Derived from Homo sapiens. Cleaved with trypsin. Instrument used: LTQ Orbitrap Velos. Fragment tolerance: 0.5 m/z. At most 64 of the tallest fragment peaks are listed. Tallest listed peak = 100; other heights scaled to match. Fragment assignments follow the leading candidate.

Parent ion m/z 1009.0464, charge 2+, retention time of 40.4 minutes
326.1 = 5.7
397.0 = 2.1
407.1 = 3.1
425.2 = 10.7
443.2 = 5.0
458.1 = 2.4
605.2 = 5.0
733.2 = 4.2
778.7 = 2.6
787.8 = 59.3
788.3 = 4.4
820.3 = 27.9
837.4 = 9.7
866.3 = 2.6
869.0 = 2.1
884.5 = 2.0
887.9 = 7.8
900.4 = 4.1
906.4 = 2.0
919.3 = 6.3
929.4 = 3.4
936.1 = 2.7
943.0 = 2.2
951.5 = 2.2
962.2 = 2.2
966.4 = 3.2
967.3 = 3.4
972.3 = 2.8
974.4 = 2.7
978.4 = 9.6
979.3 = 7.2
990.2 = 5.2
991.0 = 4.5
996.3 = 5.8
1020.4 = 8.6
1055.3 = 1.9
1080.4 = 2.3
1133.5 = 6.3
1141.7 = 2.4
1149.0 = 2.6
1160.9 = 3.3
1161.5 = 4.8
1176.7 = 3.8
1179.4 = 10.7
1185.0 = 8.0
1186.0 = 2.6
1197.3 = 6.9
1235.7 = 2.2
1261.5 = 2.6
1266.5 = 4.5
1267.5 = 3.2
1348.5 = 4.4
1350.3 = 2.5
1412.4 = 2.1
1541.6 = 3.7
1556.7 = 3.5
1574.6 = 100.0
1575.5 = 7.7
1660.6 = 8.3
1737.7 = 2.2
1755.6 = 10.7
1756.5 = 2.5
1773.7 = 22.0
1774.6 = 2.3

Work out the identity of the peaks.
458.1: y(4); 605.2: y(5); 733.2: y(6); 820.3: y(7); 919.3: y(8); 1020.4: y(9); 1133.5: y(10); 1261.5: y(11); 1348.5: y(12); 1574.6: y(14); 787.8: y(14)++; 837.4: y(15)++; 887.9: y(16)++; 443.2: b(4); 1412.4: b(13); 1660.6: b(15); 1773.7: b(16); 1556.7: y(14)-H2O; 326.1: b(3)-H2O; 425.2: b(4)-H2O; 866.3: b(8)-H2O; 1080.4: b(10)-H2O; 1179.4: b(11)-H2O; 1266.5: b(12)-H2O; 1541.6: b(14)-H2O; 1755.6: b(16)-H2O; 1575.5: y(14) M+1; 1756.5: b(16)-H2O M+1; 1774.6: b(16) M+1

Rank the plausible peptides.
EITVPESQLTVSQFTLPK
Assignment confidence: near certain

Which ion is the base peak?
The m/z 1574.6 peak is y(14), meaning the last 14 residues (PESQLTVSQFTLPK), charge 1+.

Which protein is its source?
Apolipoprotein B-100 (APOB, P04114), residues 3812 to 3829.

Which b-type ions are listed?
b4, b13, b15 and b16.